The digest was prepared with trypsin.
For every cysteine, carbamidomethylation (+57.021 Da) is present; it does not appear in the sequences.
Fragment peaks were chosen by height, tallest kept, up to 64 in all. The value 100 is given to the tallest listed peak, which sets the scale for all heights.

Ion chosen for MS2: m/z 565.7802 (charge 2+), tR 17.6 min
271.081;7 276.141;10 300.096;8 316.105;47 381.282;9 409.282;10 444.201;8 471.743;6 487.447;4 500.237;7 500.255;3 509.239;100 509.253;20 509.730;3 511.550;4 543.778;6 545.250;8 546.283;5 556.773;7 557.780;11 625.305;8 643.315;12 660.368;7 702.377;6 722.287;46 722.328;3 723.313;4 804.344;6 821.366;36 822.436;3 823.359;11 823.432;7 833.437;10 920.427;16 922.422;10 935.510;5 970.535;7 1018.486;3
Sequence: LPVVDYKHC (99%)
Chemical formula: C51H79N13O14S | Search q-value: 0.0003 | Protein match: Chymotrypsin-like elastase family member 3A (CELA3A, P09093) | Protein positions: 180-188 | Taxon: Homo sapiens | Peptide ends: one end was not made by the enzyme
Peak identities:
316.105 → y2
444.201 → y3
722.287 → y5
821.366 → y6
920.427 → y7
509.239 → y8^2+
409.282 → b4
804.344 → y6-NH3
500.237 → y8-H2O^2+
935.510 → b8-NH3
381.282 → a4
556.773 → p-H2O^2+
702.377 → PVVDYK internal